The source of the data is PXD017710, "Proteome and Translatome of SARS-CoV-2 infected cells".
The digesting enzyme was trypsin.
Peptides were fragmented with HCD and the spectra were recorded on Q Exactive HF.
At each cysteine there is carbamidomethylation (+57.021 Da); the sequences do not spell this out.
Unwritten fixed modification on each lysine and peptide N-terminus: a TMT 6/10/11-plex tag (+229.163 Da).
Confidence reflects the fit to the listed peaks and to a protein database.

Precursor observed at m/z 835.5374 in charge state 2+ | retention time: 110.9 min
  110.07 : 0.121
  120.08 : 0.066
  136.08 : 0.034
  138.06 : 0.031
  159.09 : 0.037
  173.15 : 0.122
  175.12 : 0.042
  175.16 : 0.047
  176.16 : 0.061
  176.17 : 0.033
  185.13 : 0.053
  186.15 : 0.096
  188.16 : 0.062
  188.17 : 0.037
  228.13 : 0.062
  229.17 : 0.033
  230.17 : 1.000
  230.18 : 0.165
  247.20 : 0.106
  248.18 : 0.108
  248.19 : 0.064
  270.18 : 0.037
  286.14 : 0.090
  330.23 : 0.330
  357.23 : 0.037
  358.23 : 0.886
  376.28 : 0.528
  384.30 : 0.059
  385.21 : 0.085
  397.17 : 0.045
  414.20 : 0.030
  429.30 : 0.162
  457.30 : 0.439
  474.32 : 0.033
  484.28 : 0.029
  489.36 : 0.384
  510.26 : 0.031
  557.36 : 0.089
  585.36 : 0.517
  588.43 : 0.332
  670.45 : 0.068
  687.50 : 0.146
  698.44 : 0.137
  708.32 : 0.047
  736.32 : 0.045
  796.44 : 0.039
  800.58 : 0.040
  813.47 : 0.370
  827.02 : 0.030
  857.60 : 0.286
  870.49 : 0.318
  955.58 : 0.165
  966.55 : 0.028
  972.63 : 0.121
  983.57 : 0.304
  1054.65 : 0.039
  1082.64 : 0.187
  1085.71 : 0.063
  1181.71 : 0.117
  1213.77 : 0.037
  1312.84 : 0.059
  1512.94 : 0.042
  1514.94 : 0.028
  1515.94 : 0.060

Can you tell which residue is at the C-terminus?
Lysine, i.e. K.

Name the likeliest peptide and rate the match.
QVQIDGLVVLK (99%)

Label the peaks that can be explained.
228.13 (VQ internal) | 230.17 (intact tag) | 270.18 (GLV internal) | 286.14 (IDG internal) | 330.23 (a1) | 358.23 (b1) | 376.28 (y1) | 385.21 (DGLV internal) | 414.20 (QIDG internal) | 429.30 (y6++) | 457.30 (b2) | 489.36 (y2) | 557.36 (a3) | 585.36 (b3) | 588.43 (y3) | 670.45 (a4) | 687.50 (y4) | 698.44 (b4) | 796.44 (b5-NH3) | 800.58 (y5) | 813.47 (b5) | 827.02 (precursor-NH3++) | 857.60 (y6) | 870.49 (b6) | 955.58 (a7) | 966.55 (b7-NH3) | 972.63 (y7) | 983.57 (b7) | 1054.65 (a8) | 1082.64 (b8) | 1085.71 (y8) | 1181.71 (b9) | 1213.77 (y9) | 1312.84 (y10)

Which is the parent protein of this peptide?
Eukaryotic translation initiation factor 3 subunit H (EIF3H, O15372), residues 38 to 48.

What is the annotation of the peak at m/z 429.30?
m/z: 429.30 | Ion: y6++ | Description: the last 6 residues (GLVVLK), charge 2+